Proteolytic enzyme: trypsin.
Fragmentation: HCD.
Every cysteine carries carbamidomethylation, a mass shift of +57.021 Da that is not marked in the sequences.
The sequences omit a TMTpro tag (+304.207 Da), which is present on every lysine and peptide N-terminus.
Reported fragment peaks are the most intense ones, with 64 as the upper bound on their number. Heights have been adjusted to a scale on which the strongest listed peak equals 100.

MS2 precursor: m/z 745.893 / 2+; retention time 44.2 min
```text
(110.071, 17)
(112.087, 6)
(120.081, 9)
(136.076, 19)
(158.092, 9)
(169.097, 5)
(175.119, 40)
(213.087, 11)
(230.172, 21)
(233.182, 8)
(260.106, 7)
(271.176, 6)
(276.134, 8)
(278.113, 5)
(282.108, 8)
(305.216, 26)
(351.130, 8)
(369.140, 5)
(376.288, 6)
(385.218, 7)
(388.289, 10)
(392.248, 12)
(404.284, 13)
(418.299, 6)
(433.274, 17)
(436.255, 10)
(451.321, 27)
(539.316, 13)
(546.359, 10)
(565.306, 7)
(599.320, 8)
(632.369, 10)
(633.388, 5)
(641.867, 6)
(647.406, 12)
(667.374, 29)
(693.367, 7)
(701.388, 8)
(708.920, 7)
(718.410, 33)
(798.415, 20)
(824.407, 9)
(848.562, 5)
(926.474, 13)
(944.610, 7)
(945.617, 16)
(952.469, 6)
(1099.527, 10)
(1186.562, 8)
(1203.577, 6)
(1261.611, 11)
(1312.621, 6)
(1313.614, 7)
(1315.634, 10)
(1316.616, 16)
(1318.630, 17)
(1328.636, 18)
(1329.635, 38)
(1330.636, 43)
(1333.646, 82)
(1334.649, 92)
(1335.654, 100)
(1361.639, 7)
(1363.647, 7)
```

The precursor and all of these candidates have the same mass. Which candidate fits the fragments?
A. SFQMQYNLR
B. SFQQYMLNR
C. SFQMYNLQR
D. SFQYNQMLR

A, sequence SFQMQYNLR.

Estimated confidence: almost certain, 99%
Annotation:
m/z 175.119: y1
m/z 667.374: b3
m/z 305.216: tag ion
m/z 798.415: b4
m/z 136.076: imm Y
m/z 926.474: b5
m/z 539.316: b2
m/z 392.248: b1
m/z 1099.527: y8
m/z 120.081: imm F
m/z 158.092: y1-NH3
m/z 824.407: y6
m/z 1186.562: b7-NH3
m/z 385.218: y3-NH3
m/z 565.306: y4
m/z 693.367: y5
m/z 1203.577: b7
m/z 112.087: imm R-NH3
m/z 271.176: y2-NH3
m/z 952.469: y7